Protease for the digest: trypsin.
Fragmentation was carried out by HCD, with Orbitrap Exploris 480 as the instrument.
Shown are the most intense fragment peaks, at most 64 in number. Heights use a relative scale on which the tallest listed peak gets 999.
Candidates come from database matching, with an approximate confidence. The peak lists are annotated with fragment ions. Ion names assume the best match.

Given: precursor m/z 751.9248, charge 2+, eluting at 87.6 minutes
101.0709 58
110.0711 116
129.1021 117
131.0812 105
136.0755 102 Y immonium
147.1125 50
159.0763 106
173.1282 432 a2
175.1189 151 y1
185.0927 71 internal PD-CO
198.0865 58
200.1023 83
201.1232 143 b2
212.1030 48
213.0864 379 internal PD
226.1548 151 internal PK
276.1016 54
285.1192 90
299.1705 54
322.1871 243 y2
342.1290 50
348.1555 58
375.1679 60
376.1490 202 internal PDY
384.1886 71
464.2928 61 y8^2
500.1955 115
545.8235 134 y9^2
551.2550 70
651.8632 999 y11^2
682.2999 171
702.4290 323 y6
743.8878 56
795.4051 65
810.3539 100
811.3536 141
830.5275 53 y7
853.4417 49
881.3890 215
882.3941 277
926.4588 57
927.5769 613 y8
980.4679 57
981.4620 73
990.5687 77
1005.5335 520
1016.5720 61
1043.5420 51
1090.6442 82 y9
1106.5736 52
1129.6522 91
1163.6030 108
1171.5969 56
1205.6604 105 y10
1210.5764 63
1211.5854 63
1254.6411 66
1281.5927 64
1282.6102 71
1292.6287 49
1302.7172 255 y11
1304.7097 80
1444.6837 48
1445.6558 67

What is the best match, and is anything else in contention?
SIPDYPKPGIIFR [0.99]
Probable second peptide in the scan: ASGSVVVAHYAGATVAQMNDFR, 3+, precursor 751.04. Ions: b2 159.0763, y4 551.2550, y5 682.2999, y6 810.3539, y7 881.3890, y8 980.4679